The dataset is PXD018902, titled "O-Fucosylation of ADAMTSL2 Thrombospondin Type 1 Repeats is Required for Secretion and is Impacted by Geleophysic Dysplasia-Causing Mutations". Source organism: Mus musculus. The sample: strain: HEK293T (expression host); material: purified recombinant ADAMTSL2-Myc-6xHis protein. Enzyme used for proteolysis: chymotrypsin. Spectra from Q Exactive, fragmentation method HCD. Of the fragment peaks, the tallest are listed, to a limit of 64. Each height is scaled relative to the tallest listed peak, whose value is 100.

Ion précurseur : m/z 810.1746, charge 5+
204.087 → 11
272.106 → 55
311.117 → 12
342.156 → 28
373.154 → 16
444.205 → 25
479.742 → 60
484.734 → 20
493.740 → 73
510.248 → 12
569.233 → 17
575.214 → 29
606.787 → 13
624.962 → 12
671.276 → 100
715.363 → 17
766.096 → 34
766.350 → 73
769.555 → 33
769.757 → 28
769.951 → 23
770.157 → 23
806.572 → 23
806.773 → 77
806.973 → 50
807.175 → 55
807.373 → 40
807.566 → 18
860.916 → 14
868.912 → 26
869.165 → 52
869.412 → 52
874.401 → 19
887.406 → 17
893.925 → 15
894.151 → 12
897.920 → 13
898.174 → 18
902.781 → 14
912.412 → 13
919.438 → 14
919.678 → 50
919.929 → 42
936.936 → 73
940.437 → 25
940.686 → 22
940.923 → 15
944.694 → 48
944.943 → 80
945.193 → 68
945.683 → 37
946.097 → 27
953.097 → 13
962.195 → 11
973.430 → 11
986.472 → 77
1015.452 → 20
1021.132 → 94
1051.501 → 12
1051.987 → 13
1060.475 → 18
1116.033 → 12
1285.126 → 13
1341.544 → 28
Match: C[+39.9949]KTSDGRVVPESQC[+57.0215]QTETKPLAIHPC[+57.0215]GDKNC[+57.0215]PAHW (40%) / another sequence or form (60%)
Fragment matches:
272.106: b2
342.156: y2
373.154: b3
444.205: b8^2+
484.734: b9-H2O^2+
493.740: b9^2+
510.248: y4
575.214: b5
606.787: b11^2+
624.962: y16^3+
671.276: y11^2+
806.572: p-H2O^5+
806.773: p-NH3^5+
806.973: p-NH3^5+ isotope
807.175: p-NH3^5+ 2nd isotope
807.373: p-NH3^5+ 3rd isotope
887.406: b8
902.781: b24^3+
912.412: y7
936.936: y16^2+
973.430: b17^2+
986.472: b9
1021.132: y26^3+
1051.501: y18^2+
1116.033: y19^2+
1285.126: b23^2+
1341.544: y11